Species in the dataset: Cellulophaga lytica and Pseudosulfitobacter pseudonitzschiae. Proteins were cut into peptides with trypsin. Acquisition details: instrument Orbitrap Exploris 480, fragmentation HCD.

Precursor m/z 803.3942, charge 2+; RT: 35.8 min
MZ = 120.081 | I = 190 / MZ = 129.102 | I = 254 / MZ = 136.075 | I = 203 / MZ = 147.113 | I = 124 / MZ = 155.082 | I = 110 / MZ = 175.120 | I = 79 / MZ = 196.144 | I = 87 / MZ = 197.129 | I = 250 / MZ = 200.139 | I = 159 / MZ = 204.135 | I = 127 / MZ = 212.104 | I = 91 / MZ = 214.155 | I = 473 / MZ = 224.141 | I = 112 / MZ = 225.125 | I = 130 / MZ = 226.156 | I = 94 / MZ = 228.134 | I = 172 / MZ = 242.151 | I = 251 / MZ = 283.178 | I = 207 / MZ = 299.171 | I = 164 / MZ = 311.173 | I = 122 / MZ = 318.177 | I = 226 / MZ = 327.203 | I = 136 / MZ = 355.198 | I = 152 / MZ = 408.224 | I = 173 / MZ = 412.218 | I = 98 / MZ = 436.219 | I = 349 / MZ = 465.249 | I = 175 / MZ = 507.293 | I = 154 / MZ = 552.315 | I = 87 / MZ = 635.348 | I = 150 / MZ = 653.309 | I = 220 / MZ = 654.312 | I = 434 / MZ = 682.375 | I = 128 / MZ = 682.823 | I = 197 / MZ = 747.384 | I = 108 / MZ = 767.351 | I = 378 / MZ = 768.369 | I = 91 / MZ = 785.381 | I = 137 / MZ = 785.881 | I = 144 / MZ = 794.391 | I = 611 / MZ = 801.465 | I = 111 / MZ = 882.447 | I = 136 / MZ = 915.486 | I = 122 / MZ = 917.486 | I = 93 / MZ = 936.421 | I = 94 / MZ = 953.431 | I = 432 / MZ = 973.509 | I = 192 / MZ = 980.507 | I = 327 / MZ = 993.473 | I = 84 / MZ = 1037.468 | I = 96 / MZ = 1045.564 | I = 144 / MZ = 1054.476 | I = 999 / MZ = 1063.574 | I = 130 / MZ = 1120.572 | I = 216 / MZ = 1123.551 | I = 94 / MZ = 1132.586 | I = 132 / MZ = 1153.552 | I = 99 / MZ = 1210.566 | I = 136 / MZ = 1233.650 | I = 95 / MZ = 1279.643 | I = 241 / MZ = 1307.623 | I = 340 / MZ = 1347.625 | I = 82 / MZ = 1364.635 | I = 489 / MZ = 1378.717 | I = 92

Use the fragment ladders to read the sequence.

The neutral mass of the precursor (m/z 803.3942, 2+) is 1604.774 Da.

y fragments, read from the C-terminus, starting with one water and one proton (19.018):
y1 147.113: +128.095 = K
y2 204.135: +57.022 = G
y3 318.177: +114.042 = N
y4 465.249: +147.072 = F
y6 653.309: +188.060 = a gap consistent with G + M, or S + T
y7 767.351: +114.042 = N
y8 953.431: +186.080 = W
y9 1054.476: +101.045 = T
y10 1153.552: +99.076 = V
y11 1210.566: +57.014 = G
y12 1307.623: +97.057 = P
y13 1364.635: +57.012 = G
From the final y ion to the whole peptide (MH+): 241.15 = a gap consistent with L/I + Q

b series, N-terminal residue first, counted from a proton (1.007):
b2 242.151: +241.144 = a gap consistent with L/I + Q
b3 299.171: +57.020 = G
b 552.315: +253.144 = a gap consistent with P + R

Partial sequence: [241.144]GPGVTWN[188.060]FNGK.

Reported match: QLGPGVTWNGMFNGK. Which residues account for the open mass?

Gap 241.144 -> QL (241.143)
Gap 188.060 -> GM (188.062)
The whole peptide comes to 1604.777 Da, against 1604.774 measured.

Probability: 99%
Peak identities: 120.081 is imm. F; 129.102 is y(1)-H2O; 147.113 is y(1); 155.082 is internal-GP; 204.135 is y(2); 212.104 is internal-GPG; 214.155 is a(2); 224.141 is b(2)-H2O; 225.125 is b(2)-NH3; 242.151 is b(2); 299.171 is b(3); 311.173 is internal-GPGV; 318.177 is y(3); 355.198 is internal-PGVT; 436.219 is b(5)-NH3; 465.249 is y(4); 552.315 is b(6); 635.348 is b(7)-H2O; 653.309 is y(6); 654.312 is y(12)++; 682.823 is y(13)++; 767.351 is y(7); 794.391 is prec-H2O++; 953.431 is y(8); 993.473 is b(10)-NH3; 1054.476 is y(9); 1153.552 is y(10); 1210.566 is y(11); 1307.623 is y(12); 1347.625 is y(13)-NH3; 1364.635 is y(13)
Likely co-fragmented peptide: NIVFTNIGPTVMSGR (2+, m/z 803.43): 175.120 is y(1); 228.134 is b(2); 327.203 is b(3); 747.384 is y(7); 917.486 is y(9); 1132.586 is y(11); 1279.643 is y(12); 1378.717 is y(13)